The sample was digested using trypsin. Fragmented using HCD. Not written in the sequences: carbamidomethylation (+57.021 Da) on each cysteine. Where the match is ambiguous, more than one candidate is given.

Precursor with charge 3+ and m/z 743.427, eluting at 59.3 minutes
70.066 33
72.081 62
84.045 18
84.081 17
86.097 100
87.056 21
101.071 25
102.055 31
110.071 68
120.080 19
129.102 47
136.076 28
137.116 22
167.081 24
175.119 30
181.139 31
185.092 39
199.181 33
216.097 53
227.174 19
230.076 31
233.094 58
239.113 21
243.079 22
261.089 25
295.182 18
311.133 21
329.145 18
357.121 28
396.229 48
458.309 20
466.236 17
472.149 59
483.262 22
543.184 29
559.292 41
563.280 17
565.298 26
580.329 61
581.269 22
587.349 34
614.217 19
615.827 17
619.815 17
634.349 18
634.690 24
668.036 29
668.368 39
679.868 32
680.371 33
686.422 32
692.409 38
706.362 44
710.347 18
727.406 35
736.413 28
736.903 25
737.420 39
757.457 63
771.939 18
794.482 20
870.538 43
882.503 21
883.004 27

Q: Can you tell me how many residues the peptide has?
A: The peptide has 19 residues.

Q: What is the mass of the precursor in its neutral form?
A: Neutral mass: 2227.259 Da; formula: (m/z − 1.00728) × 3.

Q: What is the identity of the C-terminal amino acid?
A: It is arginine (R).

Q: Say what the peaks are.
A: 72.081: immonium V, 84.045: immonium E-H2O, 84.081: immonium K-NH3, 86.097: immonium L/I, 102.055: immonium E, 110.071: immonium H, 120.080: immonium F, 175.119: y1, 199.181: a2, 227.174: b2, 458.309: y4, 565.298: b9++, 587.349: y5, 615.827: b10++, 668.036: y17+++, 668.368: y17+++ M+1, 679.868: b11++, 680.371: b11++ M+1, 686.422: y6, 692.409: y12++, 727.406: b12-H2O++, 736.413: b12++, 737.420: p-H2O+++, 757.457: y7, 771.939: b13++, 870.538: y8, 882.503: y15++, 883.004: y15++ M+1

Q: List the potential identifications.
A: LLTHHKDHFTKLAVEAVLR, 99%